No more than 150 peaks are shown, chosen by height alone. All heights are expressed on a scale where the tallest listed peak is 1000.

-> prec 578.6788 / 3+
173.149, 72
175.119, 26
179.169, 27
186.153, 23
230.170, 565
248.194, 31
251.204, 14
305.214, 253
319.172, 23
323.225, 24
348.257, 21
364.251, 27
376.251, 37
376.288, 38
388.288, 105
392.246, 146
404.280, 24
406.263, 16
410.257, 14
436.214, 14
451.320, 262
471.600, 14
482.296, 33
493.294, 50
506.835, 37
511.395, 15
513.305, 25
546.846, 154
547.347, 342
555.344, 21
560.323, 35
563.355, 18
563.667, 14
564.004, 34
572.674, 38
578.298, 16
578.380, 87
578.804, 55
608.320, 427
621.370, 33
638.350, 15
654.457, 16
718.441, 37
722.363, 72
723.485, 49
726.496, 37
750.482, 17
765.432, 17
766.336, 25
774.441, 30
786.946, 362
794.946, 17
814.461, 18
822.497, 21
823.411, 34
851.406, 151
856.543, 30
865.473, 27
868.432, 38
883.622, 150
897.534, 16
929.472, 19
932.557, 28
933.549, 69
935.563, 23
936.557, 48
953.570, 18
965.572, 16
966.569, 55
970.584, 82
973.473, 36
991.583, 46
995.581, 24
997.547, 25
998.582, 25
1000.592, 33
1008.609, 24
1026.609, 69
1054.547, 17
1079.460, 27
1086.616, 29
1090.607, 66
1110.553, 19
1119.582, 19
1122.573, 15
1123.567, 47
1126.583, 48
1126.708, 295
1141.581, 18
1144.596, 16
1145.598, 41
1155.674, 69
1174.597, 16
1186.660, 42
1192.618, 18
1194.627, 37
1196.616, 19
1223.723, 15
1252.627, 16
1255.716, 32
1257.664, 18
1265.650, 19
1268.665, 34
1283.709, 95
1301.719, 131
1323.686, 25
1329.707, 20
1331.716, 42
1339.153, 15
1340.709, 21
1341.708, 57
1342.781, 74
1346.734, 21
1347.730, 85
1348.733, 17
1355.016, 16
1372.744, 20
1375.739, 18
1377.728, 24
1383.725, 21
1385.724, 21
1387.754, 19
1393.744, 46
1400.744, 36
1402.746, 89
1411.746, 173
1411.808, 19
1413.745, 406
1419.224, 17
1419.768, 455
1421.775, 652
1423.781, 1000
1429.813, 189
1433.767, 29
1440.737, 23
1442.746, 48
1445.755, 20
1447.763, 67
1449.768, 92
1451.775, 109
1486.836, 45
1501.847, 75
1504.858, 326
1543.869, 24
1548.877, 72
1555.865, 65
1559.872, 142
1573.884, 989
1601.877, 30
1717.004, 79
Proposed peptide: [+304.2071]-STDNEK[+304.2071]K[+304.2071] (confidence 99%)
Calculated mass: 1733.0141 Da
Precursor error: +0.3 ppm
Matched intensity: 18%
Cleavages seen: 6 of 6
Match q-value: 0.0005
Protein: Laminin subunit alpha-4 (Lama4, P97927)
Organism: Mus musculus
Precursor neutral mass: 1733.015 Da
Labelled peaks:
305.214: whole tag
364.251: a1
392.246: b1
451.320: y1
493.294: b2
506.835: y3 2+
555.344: y4-NH3 2+
572.674: precursor-H2O 3+
608.320: b3
621.370: y5 2+
722.363: b4
823.411: a5
851.406: b5
883.622: y2
1126.708: y4
1223.723: y5-H2O
1255.716: a6
1283.709: b6
1342.781: y6

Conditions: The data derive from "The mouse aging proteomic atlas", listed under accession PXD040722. Species: Mus musculus. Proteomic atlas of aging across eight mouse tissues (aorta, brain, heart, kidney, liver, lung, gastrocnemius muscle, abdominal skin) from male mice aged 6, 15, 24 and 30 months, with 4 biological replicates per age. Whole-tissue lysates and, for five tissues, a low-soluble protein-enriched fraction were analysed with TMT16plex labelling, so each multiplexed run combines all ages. Conditions of this sample: strain: C57BL/6J; genotype: wild type; mixed in run: ages 6, 15, 24 and 30 months. Enzyme used for proteolysis: trypsin. MS instrument: Orbitrap Fusion Lumos.